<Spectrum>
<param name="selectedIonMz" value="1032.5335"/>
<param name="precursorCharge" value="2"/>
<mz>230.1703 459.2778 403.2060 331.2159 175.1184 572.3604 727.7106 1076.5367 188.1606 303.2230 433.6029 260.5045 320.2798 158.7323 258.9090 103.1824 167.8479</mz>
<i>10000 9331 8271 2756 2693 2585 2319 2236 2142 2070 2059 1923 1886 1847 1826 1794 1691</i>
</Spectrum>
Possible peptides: {"[+229.1629]-TQISETNVILSMDNNR": 0.85}
Modified residues: a TMT 6/10/11-plex tag on the N-terminus | Chemical formula: C82[13C]4H147N24[15N]O31S | Precursor mass error: +0.2 ppm | Explained intensity: 66% | Bond coverage: 5 of 15 | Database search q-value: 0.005 | Protein: Keratin, type II cytoskeletal 1 (KRT1, P04264) | Measured neutral mass: 2063.052 Da | Cleavage: one end was not made by the enzyme
Peak labels: y1 at 175.1184, y3 at 403.2060, b1 at 331.2159, b2 at 459.2778, b3 at 572.3604, a1 at 303.2230, cleaved tag at 230.1703

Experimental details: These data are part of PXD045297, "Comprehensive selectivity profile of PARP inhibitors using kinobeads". Species: Homo sapiens. The sample: material: lysate mix of HEK293, K-562, HepG2 cells and placenta; method: kinobeads pull-down, TMT labelled. Digestion: trypsin.